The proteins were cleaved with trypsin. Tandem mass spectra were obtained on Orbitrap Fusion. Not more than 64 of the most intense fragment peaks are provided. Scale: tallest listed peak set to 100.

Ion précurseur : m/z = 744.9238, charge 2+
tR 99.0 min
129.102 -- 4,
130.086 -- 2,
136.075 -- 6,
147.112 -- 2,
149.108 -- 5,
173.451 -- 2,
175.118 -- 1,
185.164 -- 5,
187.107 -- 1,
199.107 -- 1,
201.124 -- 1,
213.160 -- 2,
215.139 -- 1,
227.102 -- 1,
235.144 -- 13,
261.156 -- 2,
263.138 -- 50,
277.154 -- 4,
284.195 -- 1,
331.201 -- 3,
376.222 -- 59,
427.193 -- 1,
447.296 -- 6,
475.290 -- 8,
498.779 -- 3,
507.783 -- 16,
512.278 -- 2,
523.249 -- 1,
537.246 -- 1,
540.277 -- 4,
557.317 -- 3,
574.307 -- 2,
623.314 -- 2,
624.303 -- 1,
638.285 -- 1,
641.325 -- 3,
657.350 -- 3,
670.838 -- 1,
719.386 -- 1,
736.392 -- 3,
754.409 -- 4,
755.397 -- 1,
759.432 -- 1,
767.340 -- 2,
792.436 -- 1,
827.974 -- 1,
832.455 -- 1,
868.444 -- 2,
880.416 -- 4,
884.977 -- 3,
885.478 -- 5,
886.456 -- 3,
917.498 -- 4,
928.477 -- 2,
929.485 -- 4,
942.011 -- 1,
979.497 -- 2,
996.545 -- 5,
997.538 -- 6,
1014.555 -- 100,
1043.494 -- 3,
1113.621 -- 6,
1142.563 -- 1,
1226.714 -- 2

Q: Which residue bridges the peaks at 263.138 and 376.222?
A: Spacing 113.084 -> leucine or isoleucine (L/I), residue mass 113.084.

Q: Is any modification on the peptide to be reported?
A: No modification to report.

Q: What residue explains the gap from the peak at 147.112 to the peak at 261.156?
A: Difference 114.044, in line with asparagine (N) (residue mass 114.043).

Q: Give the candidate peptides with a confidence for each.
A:
1. VYLVPGTGNITINK (confidence 99%)

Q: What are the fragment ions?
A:
mz,ion
147.112,y1 +K
261.156,y2 +N
759.432,y7
917.498,y9 +GT
507.783,y10^2 +P
1113.621,y11 +V
557.317,y11^2
1226.714,y12 +L
263.138,b2 +VY
376.222,b3 +L
475.290,b4 +V
1014.555,b10
129.102,y1-H2O
130.086,y1-NH3
498.779,y10-H2O^2
996.545,b10-H2O
997.538,b10-NH3
235.144,a2
447.296,a4
185.164,LV-CO internal
213.160,LV internal
215.139,IT internal
277.154,YL internal
427.193,PGTGN internal
540.277,PGTGNI internal
136.075,Y immonium

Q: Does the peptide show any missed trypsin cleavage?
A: No missed cleavages.

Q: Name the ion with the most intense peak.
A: That's b10 at m/z 1014.555, in other words the first 10 residues (VYLVPGTGNI), charge 1+.

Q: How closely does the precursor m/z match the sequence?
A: That is an error of -1.2 ppm, since the calculated m/z is 744.9247.